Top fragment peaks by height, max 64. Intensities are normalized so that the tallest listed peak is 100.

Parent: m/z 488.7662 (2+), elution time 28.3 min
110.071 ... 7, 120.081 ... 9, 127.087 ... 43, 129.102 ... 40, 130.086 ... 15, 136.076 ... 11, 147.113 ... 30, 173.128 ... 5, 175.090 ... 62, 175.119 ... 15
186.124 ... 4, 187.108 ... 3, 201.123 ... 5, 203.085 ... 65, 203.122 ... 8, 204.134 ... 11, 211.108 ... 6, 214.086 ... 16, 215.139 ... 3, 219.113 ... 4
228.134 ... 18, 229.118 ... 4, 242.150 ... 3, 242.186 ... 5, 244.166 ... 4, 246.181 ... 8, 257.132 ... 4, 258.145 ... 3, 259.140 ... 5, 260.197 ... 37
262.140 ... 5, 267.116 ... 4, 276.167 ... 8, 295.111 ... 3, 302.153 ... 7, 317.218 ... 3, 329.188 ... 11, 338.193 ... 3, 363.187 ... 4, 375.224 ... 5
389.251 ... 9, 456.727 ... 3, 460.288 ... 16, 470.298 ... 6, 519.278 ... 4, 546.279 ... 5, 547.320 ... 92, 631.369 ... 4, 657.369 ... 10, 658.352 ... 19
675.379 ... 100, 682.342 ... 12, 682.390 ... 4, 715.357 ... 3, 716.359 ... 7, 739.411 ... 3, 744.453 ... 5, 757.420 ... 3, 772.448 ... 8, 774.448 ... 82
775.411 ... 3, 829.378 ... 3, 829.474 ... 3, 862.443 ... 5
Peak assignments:
ion	m/z
y1	175.119
y2	276.167
y3	389.251
y4	460.288
y5	547.320
y6	675.379
y6++	338.193
y7	774.448
b2	203.085
b3	302.153
y2-NH3	259.140
y6-H2O	657.369
y6-NH3	658.352
y6-H2O++	329.188
y7-NH3	757.420
a2	175.090
int LT	215.139
int VQ	228.134
Match: AMVQSALTR, probability 0.99
Mods: none
Monoisotopic mass: 975.5172 Da
Precursor mass error: +0.7 ppm
Share of listed intensity explained: 57%
Cleavages seen: 7 of 8
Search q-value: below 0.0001
Protein's organism: Sulfurospirillum multivorans
Observed mass: 975.518 Da
Order not shown by the fragments: A1-M2
Probable co-eluting peptide: FM[Oxidation]YGVSEK/2 at m/z 488.73, with y1 147.113, b2 295.111, y3 363.187, y5 519.278, y6 682.342, y7 829.378

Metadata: Species listed for the study: Sulfurospirillum multivorans and Sulfurospirillum cavolei NBRC 109482. The proteins had been digested by trypsin. Fragmentation: HCD; instrument: Orbitrap Fusion.